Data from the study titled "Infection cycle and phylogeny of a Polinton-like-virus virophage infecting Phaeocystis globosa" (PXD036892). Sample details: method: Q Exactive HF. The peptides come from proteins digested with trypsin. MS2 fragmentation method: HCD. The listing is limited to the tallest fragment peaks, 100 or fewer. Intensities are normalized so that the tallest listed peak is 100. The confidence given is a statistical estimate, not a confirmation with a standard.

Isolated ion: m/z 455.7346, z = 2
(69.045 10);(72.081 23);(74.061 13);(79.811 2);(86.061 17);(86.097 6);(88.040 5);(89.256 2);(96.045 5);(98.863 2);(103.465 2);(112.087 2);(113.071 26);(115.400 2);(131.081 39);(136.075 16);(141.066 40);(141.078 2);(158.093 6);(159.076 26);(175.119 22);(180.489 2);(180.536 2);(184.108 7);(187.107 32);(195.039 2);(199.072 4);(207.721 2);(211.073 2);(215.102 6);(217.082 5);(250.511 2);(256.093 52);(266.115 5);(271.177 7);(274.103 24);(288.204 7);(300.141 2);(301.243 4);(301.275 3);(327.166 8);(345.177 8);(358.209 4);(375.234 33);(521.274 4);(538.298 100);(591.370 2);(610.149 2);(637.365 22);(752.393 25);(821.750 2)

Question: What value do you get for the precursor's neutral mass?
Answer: Evaluating 2 × (m/z − 1.00728) gives 909.455 Da.

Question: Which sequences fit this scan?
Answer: GTDVYSLR
Chance of being right: 0.99

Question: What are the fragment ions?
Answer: y1 = 175.119 | y2 = 288.204 | y3 = 375.234 | y4 = 538.298 | y5 = 637.365 | y6 = 752.393 | b2 = 159.076 | b3 = 274.103 | y1-NH3 = 158.093 | y2-NH3 = 271.177 | y3-NH3 = 358.209 | y4-NH3 = 521.274 | b2-H2O = 141.066 | b3-H2O = 256.093 | a2 = 131.081 | internal DV-CO = 187.107 | internal TD-H2O = 199.072 | internal DV = 215.102 | internal TD = 217.082 | Imm-V = 72.081 | Imm-T = 74.061 | Imm-L/I = 86.097 | Imm-D = 88.040 | Imm-R-NH3 = 112.087 | Imm-Y = 136.075

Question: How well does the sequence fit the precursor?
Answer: A theoretical m/z of 455.7351 puts the error at -1.0 ppm.

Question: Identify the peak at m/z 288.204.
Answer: That's y2 at m/z 288.204, in other words the last 2 residues (LR), charge 1+.